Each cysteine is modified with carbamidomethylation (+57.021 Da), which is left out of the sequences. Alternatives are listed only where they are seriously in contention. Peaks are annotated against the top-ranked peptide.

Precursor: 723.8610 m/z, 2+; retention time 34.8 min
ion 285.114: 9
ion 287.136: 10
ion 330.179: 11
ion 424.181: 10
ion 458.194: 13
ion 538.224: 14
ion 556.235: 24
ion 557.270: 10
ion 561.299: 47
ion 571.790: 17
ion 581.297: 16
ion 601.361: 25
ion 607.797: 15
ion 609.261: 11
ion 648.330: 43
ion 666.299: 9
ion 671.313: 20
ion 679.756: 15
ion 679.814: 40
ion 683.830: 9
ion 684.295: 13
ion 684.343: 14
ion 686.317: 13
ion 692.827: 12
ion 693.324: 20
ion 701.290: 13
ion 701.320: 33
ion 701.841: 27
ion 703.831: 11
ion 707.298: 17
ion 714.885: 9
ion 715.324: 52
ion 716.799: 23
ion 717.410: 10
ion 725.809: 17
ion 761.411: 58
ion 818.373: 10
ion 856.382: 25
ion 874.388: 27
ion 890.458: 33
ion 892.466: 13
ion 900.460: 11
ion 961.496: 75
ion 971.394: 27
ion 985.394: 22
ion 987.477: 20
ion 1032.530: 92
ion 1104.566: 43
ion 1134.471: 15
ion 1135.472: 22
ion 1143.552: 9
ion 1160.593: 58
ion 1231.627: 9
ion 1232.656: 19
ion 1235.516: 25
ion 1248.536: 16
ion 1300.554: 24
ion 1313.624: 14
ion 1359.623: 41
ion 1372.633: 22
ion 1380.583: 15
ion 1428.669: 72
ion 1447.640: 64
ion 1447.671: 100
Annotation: 287.136 = b(3); 557.270 = b(6); 561.299 = y(5); 571.790 = y(11)-H2O^2+; 607.797 = y(12)-NH3^2+; 648.330 = y(6); 686.317 = b(7); 761.411 = y(7); 890.458 = y(8); 961.496 = y(9); 987.477 = b(10); 1032.530 = y(10); 1143.552 = y(11)-NH3; 1160.593 = y(11); 1231.627 = y(12)
Best hit: NTAQAAELSTIGDR, confident, 99%
Modified residues: none
Elemental formula: C58H99N19O24
Bonds covered: 9 of 13
Protein: Complement C1q-like protein 2 (C1QL2, B5X7J5)
Position in protein: 115-128
Order taken from the database: N1-T2, I11-R14

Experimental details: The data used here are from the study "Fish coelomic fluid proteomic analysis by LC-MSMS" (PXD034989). Digestion: trypsin. The measurements were made on timsTOF Pro.